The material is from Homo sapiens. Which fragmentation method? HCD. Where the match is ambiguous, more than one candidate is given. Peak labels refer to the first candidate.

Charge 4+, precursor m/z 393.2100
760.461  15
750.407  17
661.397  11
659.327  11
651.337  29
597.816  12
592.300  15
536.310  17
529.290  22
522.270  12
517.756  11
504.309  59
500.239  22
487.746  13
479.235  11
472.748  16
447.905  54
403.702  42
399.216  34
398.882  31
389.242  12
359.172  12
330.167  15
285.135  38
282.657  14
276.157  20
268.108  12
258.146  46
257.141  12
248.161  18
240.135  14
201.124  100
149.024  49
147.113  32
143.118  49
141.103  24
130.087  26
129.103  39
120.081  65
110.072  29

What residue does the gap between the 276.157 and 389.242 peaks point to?
That is a gap of 113.085, so it matches leucine or isoleucine (L/I) (residue mass 113.084).

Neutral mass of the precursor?
1568.811 Da, the result of (m/z minus 1.00728) times 4.

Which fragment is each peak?
147.113,y1 +K
276.157,y2 +E
389.242,y3 +L
536.310,y4 +F
651.337,y5 +D
750.407,y6 +V
472.748,y8(2+) +GH
529.290,y9(2+) +I
597.816,y10(2+) +H
398.882,y10(3+)
447.905,y11(3+) +F
517.756,b9(2+)
129.103,y1-18
130.087,y1-17
258.146,y2-18
201.124,a2
257.141,int FH-28
285.135,int FH
110.072,imm(H)
120.081,imm(F)
399.216,y10(3+) isotope

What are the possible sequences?
DLFHIGHVDFLEK, probability 90%

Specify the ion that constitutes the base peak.
The peak at m/z 201.124 is assigned to a2, which represents the first 2 residues (DL), charge 1+, minus CO.